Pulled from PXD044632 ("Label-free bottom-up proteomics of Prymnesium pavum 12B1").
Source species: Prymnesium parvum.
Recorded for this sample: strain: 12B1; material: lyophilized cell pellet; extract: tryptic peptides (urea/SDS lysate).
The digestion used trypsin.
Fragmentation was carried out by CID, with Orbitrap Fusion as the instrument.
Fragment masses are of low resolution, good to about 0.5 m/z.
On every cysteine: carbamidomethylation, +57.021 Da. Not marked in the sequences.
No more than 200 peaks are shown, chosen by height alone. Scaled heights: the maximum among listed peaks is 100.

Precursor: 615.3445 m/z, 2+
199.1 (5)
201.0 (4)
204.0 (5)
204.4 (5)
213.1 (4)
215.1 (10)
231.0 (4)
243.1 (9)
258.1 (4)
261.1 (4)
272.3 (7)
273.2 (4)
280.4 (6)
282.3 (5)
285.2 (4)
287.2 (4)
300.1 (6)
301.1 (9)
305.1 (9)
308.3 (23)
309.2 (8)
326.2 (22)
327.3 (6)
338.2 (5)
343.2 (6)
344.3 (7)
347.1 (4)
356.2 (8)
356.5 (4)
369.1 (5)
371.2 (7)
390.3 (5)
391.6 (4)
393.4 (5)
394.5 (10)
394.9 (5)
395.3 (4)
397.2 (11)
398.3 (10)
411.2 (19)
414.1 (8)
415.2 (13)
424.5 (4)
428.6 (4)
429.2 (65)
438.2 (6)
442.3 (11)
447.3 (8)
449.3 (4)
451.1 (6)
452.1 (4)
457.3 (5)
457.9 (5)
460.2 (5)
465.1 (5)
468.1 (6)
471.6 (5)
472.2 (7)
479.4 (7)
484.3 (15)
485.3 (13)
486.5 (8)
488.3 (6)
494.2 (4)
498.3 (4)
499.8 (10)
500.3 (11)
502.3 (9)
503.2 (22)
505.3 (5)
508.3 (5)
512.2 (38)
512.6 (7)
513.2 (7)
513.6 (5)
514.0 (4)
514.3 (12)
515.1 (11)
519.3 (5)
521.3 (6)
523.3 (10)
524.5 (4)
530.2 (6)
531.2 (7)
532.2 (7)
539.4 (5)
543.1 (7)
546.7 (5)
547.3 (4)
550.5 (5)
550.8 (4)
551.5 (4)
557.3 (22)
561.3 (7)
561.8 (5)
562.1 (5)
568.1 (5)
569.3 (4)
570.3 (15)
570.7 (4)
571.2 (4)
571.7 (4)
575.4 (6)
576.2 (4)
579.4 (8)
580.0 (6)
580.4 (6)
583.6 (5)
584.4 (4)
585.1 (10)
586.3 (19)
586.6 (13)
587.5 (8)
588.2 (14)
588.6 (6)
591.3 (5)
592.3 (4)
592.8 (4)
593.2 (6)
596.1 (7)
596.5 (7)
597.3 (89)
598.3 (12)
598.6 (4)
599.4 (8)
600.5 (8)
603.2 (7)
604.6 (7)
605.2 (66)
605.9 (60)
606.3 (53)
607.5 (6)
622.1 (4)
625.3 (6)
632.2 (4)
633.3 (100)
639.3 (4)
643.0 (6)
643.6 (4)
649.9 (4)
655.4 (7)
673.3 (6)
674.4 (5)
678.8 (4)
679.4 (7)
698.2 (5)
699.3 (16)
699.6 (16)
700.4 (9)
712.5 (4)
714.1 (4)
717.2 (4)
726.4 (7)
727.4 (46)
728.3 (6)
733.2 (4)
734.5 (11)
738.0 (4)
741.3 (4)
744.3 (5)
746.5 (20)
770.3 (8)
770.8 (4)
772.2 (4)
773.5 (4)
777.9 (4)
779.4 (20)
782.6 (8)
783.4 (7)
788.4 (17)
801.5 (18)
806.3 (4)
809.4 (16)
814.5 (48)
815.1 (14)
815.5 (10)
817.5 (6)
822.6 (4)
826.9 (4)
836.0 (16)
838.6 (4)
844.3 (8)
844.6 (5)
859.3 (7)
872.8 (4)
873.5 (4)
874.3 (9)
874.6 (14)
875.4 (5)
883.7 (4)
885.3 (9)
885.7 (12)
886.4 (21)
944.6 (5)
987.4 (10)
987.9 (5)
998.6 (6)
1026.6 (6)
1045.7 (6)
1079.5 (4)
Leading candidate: EILFLGGAPGAGK
Posterior probability: 99%
Calculated monoisotopic mass: 1228.6816 Da; Bond coverage: 7 of 12; Protein: EF-hand domain-containing protein (AB1Y20_023324, A0AB34JFV4); Species: Prymnesium parvum; Order taken from the database: E1-I2, L5-G6, P9-A11, G12-K13
Fragment matches:
mz,ion
215.1,a2
243.1,b2
338.2,b3-H2O
356.2,b3
411.2,y5-H2O
429.2,y5
500.3,y6
503.2,b4
557.3,y7
597.3,y8-NH3
598.3,y8-NH3 iso1
605.9,p-H2O 2+
655.4,b6-H2O
712.5,b7-H2O
727.4,y9
728.3,y9 iso1
801.5,b8
874.6,y10
1026.6,b11